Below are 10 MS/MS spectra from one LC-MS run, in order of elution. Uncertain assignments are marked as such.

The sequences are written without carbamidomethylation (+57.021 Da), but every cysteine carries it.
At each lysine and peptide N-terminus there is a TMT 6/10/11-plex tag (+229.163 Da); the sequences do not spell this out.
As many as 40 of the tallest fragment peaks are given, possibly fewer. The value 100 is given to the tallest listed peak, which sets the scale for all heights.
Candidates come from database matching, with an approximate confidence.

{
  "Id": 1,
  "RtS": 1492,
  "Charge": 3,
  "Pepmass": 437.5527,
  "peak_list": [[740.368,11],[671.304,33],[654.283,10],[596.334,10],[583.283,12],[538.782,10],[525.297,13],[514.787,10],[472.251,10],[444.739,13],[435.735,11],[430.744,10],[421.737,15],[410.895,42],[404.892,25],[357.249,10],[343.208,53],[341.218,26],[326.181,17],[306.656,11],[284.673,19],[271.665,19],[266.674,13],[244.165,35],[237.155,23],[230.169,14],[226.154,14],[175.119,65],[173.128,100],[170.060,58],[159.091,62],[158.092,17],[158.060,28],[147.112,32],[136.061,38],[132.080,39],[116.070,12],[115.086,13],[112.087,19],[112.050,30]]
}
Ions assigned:
112.09	imm R-NH3
158.09	y(1)-NH3
175.12	y(1)
230.17	whole tag
237.16	b(2)++
271.67	b(3)-H3PO4++
326.18	y(3)-NH3
343.21	y(3)
404.89	p-H3PO4+++
435.74	b(6)-H3PO4++
472.25	y(4)
583.28	y(5)-NH3
740.37	y(7)-H3PO4
Interpretation: SRS[+79.9663]AQEPAR, probability 95%
Cleavages seen: 4 of 8
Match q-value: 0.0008
Source protein: DnaJ homolog subfamily B member 1 (DNAJB1, P25685)
Position in protein: 149-157
Stretches of unproven order: S1-R2, S3-Q5, P7-A8

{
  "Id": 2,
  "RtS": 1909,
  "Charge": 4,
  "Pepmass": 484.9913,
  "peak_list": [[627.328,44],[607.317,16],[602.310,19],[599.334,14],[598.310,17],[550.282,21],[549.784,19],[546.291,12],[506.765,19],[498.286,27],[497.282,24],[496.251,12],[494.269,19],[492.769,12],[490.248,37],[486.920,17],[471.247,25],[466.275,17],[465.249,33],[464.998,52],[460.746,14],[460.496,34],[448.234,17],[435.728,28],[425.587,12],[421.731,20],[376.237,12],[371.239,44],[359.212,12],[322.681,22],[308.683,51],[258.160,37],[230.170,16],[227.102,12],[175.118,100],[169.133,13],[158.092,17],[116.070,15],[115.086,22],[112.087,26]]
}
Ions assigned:
112.09	imm R-NH3
158.09	y(1)-NH3
175.12	y(1)
227.10	internal-EP
230.17	whole tag
258.16	b(2)++
322.68	b(3)++
359.21	b(1)
371.24	y(3)
435.73	b(5)++
448.23	b(10)+++
460.50	p-H3PO4++++
460.75	p-H3PO4++++ isotope
471.25	b(6)++
497.28	y(5)-H3PO4
498.29	b(2)-NH3
506.77	b(7)++
549.78	y(11)-H3PO4++
550.28	b(8)++
598.31	y(12)-H3PO4++
627.33	b(3)-NH3
Interpretation: EREPEAASSRGS[+79.9663]PVR, probability 90% / EREPEAASS[+79.9663]RGSPVR, probability 5%
The doubt is over which residue is modified.
Cleavages seen: 10 of 14
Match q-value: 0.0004
Source protein: Ubiquitin carboxyl-terminal hydrolase 39 (USP39, Q53GS9)
Position in protein: 35-49
Stretches of unproven order: P4-E5, S9-R10, G11-S12, P13-V14

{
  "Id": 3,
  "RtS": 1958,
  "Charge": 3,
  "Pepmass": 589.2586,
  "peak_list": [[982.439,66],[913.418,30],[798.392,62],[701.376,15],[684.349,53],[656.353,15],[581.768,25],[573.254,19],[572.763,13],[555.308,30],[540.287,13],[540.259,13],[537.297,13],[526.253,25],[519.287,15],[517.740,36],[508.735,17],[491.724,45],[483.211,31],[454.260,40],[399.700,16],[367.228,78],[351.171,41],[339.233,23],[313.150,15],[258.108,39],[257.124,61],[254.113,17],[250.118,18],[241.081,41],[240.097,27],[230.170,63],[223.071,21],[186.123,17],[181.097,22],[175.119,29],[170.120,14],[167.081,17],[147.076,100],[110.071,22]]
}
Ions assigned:
110.07	imm H
147.08	y(1)
230.17	whole tag
257.12	y(2)-H2O
258.11	y(2)-NH3
313.15	internal-PTN
339.23	a(1)
367.23	b(1)
399.70	b(5)++
454.26	b(2)
491.72	b(7)-H3PO4++
537.30	b(3)-H2O
555.31	b(3)
656.35	a(4)
684.35	b(4)
798.39	b(5)
913.42	b(6)
982.44	b(7)-H3PO4
Interpretation: HSTENDS[+79.9663]PTNVQQ, probability 99%
Cleavages seen: 7 of 12
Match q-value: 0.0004
Source protein: Protein farnesyltransferase/geranylgeranyltransferase type-1 subunit alpha (FNTA, P49354)
Position in protein: 367-379
Stretches of unproven order: S7-Q12

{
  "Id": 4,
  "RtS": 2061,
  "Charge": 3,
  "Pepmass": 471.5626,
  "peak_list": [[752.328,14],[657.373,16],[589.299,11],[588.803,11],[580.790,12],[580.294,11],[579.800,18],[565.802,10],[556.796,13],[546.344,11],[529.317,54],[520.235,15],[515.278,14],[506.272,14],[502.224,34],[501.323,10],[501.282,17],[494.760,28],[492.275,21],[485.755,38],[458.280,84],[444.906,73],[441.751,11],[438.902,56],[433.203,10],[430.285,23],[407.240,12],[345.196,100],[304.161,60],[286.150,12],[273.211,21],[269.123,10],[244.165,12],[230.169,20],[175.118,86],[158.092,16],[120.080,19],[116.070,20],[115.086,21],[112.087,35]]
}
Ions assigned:
112.09	imm R-NH3
158.09	y(1)-NH3
175.12	y(1)
230.17	whole tag
286.15	y(2)-H2O
304.16	y(2)
345.20	b(1)
407.24	b(5)++
430.29	a(2)
433.20	y(3)
438.90	p-H3PO4+++
441.75	b(6)-H3PO4++
458.28	b(2)
485.76	y(8)-H3PO4++
501.32	a(3)
502.22	y(4)-H3PO4
506.27	b(7)-H3PO4++
529.32	b(3)
657.37	b(4)
Interpretation: DLAQRS[+79.9663]EER, probability 99%
Cleavages seen: 8 of 8
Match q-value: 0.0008
Source protein: TRIO and F-actin-binding protein (TRIOBP, Q9H2D6)
Position in protein: 1978-1986
Stretches of unproven order: none

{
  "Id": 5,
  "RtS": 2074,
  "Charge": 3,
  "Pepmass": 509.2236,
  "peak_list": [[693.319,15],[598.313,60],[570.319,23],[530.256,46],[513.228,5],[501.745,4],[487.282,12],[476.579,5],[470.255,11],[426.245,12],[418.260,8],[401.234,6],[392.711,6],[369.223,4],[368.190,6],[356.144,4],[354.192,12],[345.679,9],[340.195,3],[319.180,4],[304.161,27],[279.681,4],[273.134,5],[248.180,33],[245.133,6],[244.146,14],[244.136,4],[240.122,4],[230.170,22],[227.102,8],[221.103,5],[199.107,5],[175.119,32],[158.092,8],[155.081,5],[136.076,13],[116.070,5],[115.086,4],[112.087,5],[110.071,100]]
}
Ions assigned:
110.07	imm H
112.09	imm R-NH3
136.08	imm Y
158.09	y(1)-NH3
175.12	y(1)
199.11	internal-PE-CO
227.10	internal-PE
230.17	whole tag
304.16	y(2)
356.14	internal-PEE
368.19	b(6)-H3PO4++
401.23	b(3)
470.26	b(4)-H3PO4
513.23	y(4)-NH3
530.26	y(4)
598.31	b(5)-H3PO4
693.32	y(5)
Interpretation: GGGS[+79.9663]QHYPEER, probability 99%
Cleavages seen: 5 of 10
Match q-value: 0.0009
Source protein: SAFB-like transcription modulator (SLTM, Q9NWH9)
Position in protein: 941-951
Stretches of unproven order: G1-G3, S4-H6, P8-E9

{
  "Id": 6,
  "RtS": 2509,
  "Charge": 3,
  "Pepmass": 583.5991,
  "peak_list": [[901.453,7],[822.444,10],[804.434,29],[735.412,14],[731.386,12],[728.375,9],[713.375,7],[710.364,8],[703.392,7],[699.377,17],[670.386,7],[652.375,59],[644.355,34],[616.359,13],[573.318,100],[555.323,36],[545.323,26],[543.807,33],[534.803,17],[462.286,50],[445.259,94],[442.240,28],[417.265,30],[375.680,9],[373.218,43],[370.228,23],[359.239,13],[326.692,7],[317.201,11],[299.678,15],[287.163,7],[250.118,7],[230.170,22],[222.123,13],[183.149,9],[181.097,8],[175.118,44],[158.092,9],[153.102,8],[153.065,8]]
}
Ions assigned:
158.09	y(1)-NH3
175.12	y(1)
230.17	whole tag
317.20	b(1)
326.69	y(6)-H3PO4++
373.22	y(3)
375.68	y(6)++
417.27	a(3)
442.24	y(4)-H3PO4
445.26	b(3)
545.32	a(4)
555.32	y(5)-H3PO4
573.32	b(4)
616.36	a(5)
644.36	b(5)
652.38	y(6)-H3PO4
703.39	a(6)
713.38	b(6)-H2O
731.39	b(6)
901.45	b(8)-H3PO4
Interpretation: SGAQASST[+79.9663]PLS[+79.9663]PTR, probability 75% / SGAQASS[+79.9663]TPLS[+79.9663]PTR, probability 20%
The doubt is over which residue is modified.
Source protein: Prelamin-A/C (LMNA, P02545)
Position in protein: 12-25

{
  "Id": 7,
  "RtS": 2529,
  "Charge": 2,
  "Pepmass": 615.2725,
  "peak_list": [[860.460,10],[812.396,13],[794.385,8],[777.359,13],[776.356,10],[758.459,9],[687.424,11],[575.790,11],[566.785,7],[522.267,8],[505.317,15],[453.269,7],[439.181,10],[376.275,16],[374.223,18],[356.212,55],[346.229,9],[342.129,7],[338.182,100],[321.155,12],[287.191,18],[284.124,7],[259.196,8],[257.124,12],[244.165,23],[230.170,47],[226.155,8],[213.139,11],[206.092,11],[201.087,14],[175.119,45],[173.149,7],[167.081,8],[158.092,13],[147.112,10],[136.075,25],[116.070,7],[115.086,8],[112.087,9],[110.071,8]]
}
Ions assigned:
112.09	imm R-NH3
136.08	imm Y
158.09	y(1)-NH3
175.12	y(1)
230.17	whole tag
259.20	a(1)
287.19	b(1)
321.16	y(2)-NH3
338.18	y(2)
342.13	internal-PED
356.21	b(2)-H3PO4
439.18	internal-PPED
453.27	b(3)-H3PO4
776.36	y(6)
794.39	b(6)-H3PO4
Interpretation: GS[+79.9663]PPEDYR, probability 99%
Cleavages seen: 4 of 7
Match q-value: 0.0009
Source protein: RNA-binding protein 34 (RBM34, P42696)
Position in protein: 27-34
Stretches of unproven order: P3-D6

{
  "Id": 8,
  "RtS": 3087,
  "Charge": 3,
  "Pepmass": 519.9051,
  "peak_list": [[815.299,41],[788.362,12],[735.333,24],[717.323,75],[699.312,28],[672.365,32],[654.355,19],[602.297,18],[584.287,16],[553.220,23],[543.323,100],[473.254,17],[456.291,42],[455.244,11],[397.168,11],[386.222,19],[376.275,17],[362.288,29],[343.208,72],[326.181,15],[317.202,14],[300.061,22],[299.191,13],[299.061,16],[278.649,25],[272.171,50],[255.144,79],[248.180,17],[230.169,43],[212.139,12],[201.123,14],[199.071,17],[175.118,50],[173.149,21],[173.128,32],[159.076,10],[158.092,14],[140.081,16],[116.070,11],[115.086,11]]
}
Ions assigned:
158.09	y(1)-NH3
173.13	internal-SL-CO
175.12	y(1)
201.12	internal-SL
230.17	whole tag
255.14	y(2)-NH3
272.17	y(2)
326.18	y(3)-NH3
343.21	y(3)
386.22	b(2)-H3PO4
397.17	b(1)
456.29	y(4)
473.25	b(3)-H3PO4
543.32	y(5)
553.22	b(3)-H2O
602.30	b(4)-H3PO4
654.36	y(6)-H2O
672.37	y(6)
717.32	b(5)-H3PO4
788.36	b(6)-H3PO4
815.30	b(5)
Interpretation: S[+79.9663]SSEDAESLAPR, probability 55% / SS[+79.9663]SEDAESLAPR, probability 30% / SSS[+79.9663]EDAESLAPR, probability 10%
The doubt is over which residue is modified.
Source protein: La-related protein 7 (LARP7, Q4G0J3)
Position in protein: 298-309

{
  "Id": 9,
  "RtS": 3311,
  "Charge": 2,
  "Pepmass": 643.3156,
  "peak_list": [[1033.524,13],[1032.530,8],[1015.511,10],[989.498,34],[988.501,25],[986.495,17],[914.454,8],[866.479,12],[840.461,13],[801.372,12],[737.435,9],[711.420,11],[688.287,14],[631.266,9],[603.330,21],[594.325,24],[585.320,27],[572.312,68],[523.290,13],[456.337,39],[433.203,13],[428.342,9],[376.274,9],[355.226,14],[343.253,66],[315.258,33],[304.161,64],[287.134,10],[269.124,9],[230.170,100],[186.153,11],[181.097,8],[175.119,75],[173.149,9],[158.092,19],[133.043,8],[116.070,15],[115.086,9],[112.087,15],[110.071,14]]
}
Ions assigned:
112.09	imm R-NH3
158.09	y(1)-NH3
175.12	y(1)
230.17	whole tag
287.13	y(2)-NH3
304.16	y(2)
315.26	a(1)
343.25	b(1)
428.34	a(2)
433.20	y(3)
456.34	b(2)
594.33	p-H3PO4++
631.27	y(5)-H3PO4
Interpretation: LITS[+79.9663]EEER, probability 90% / LIT[+79.9663]SEEER, probability 5%
The doubt is over which residue is modified.
Cleavages seen: 5 of 7
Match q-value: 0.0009
Source protein: TP53-binding protein 1 (TP53BP1, Q12888)
Position in protein: 1670-1677
Stretches of unproven order: T3-E5

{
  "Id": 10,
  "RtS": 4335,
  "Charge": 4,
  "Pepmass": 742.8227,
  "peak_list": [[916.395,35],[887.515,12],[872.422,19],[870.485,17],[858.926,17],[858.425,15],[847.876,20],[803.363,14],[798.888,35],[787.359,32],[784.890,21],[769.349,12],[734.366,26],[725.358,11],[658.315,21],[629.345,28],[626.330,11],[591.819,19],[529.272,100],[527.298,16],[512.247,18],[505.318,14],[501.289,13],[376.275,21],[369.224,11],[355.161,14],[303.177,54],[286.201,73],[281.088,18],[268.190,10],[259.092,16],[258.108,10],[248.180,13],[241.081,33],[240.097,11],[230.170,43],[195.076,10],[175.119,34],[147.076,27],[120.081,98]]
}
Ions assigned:
120.08	imm F
175.12	y(1)
230.17	whole tag
240.10	internal-EQ-H2O
241.08	internal-EE-H2O
258.11	internal-EQ
259.09	internal-EE
303.18	y(2)
355.16	internal-PEQ
512.25	y(4)-NH3
527.30	b(8)-H3PO4++
529.27	y(4)
591.82	b(9)-H3PO4++
658.32	y(5)
769.35	y(6)-H2O
787.36	y(6)
847.88	b(13)-H3PO4++
870.49	b(6)-NH3
887.52	b(6)
916.40	y(7)
Interpretation: LESTARPS[+79.9663]ESS[+79.9663]EEFLEEEPEQR, probability 45% / LESTARPS[+79.9663]ES[+79.9663]SEEFLEEEPEQR, probability 35%
The doubt is over which residue is modified.
Source protein: Soluble lamin-associated protein of 75 kDa (FAM169A, Q9Y6X4)
Position in protein: 369-390

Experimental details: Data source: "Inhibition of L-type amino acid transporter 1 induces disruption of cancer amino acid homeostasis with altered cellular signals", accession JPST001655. The sample was obtained from Homo sapiens. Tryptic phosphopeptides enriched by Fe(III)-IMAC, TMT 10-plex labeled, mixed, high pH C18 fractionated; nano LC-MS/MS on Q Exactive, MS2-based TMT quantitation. Sample details: material: biliary tract cancer cells; strain: KKU-100; time: 15 min; extract: Fe(III)-IMAC phosphopeptide enrichment. The enzyme used for digestion was trypsin. Acquired on Q Exactive.